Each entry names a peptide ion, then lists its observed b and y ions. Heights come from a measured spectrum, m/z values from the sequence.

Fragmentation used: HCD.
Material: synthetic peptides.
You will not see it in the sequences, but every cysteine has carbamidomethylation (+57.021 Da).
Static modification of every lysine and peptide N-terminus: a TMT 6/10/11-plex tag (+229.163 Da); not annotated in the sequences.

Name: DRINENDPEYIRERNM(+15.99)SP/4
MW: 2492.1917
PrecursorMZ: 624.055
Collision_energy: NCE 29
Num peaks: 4
543.773 100 b7(2+)
591.290 7 y9(2+)
656.820 13 b9(2+)
704.338 47 y11(2+)

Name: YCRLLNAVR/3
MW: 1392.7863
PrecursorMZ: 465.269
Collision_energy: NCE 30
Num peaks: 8
175.119 100 y1
274.187 8 y2
345.224 17 y3
355.186 25 b3(2+)
393.234 26 b1
411.728 7 b4(2+)
421.272 4 y7(2+)
468.270 14 b5(2+)

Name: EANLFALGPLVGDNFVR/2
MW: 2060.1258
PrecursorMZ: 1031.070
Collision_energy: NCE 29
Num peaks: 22
175.119 22 y1
359.213 33 b1
430.250 22 b2
535.299 78 y4
544.293 44 b3
657.377 56 b4
707.347 22 y6
804.445 67 b5
875.482 78 b6
988.567 78 b7
1016.552 33 y9
1045.588 44 b8
1073.574 100 y10
1186.658 44 y11
1255.725 11 b10
1257.695 56 y12
1354.793 22 b11
1404.763 56 y13
1517.848 22 y14
1526.842 33 b13
1631.890 22 y15
1702.927 22 y16

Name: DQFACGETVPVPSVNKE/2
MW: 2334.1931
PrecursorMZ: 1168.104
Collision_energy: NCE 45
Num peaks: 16
345.197 100 b1
473.256 83 b2
505.318 15 y2
619.361 21 y3
620.324 57 b3
691.361 39 b4
718.430 7 y4
805.462 7 y5
851.392 25 b5
902.514 38 y6
908.413 21 b6
1001.583 3 y7
1037.456 39 b7
1098.636 5 y8
1138.504 18 b8
1237.572 4 b9

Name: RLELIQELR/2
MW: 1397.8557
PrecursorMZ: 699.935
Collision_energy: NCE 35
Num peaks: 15
175.119 73 y1
288.203 100 y2
386.271 23 b1
491.816 18 b6(2+)
556.337 32 b7(2+)
612.879 23 b8(2+)
628.398 14 b3
741.482 5 b4
771.472 18 y6
854.566 9 b5
900.515 9 y7
982.625 14 b6
1013.599 32 y8
1111.667 68 b7
1224.751 27 b8

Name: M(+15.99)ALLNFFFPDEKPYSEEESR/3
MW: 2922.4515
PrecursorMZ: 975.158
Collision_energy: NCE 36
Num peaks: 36
175.119 22 y1
262.151 59 y2
377.206 16 b1
391.194 16 y3
448.243 14 b2
520.236 19 y4
561.327 21 b3
649.279 6 y5
674.411 13 b4
677.346 29 y9(2+)
736.311 10 y6
741.867 100 y10(2+)
788.454 31 b5
799.381 3 y11(2+)
847.907 61 y12(2+)
899.374 6 y7
921.441 19 y13(2+)
935.522 22 b6
964.523 5 b12(2+)
994.976 9 y14(2+)
996.427 72 y8
1068.510 9 y15(2+)
1082.591 12 b7
1125.531 10 y16(2+)
1182.073 8 y17(2+)
1202.619 2 b16(2+)
1229.659 6 b8
1238.615 4 y18(2+)
1274.134 10 y19(2+)
1353.685 31 y9
1441.739 3 b10
1482.727 11 y10
1597.754 5 y11
1694.807 27 y12
1841.875 5 y13
1988.944 2 y14